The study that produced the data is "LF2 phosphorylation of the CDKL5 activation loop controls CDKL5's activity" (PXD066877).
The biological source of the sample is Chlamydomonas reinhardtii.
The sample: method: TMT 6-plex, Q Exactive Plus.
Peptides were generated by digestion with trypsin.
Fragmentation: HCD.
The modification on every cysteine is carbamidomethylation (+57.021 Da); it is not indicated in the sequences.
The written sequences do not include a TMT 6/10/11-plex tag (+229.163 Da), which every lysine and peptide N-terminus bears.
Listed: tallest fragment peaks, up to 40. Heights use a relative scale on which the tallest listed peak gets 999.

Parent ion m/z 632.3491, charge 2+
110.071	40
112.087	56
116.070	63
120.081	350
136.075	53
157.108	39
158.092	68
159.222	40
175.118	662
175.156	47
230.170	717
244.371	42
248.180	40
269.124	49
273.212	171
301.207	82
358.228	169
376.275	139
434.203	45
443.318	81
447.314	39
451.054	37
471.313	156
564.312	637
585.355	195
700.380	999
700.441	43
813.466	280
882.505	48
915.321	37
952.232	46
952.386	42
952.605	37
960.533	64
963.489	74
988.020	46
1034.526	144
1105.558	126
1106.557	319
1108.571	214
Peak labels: 112.087 is imm. R-NH3 | 120.081 is imm. F | 157.108 is y_1-H2O | 158.092 is y_1-NH3 | 175.118 is y_1 | 230.170 is whole tag | 273.212 is a_1 | 301.207 is b_1 | 358.228 is b_2 | 434.203 is y_3-NH3 | 443.318 is a_3 | 471.313 is b_3 | 564.312 is y_4 | 585.355 is b_4 | 700.380 is b_5 | 813.466 is b_6 | 960.533 is b_7 | 963.489 is y_8
Best candidate: AGINDLFER
Confidence: very strong, 99%
Other contenders: nothing close
Mods: only the fixed ones; Formula: C53[13C]4H91N14[15N]O17; Theoretical neutral mass: 1262.6822 Da; Error: +1.2 ppm; Intensity explained: 74%; Taxon: Chlamydomonas reinhardtii; Measured neutral mass: 1262.684 Da; Residues the ladder does not order: none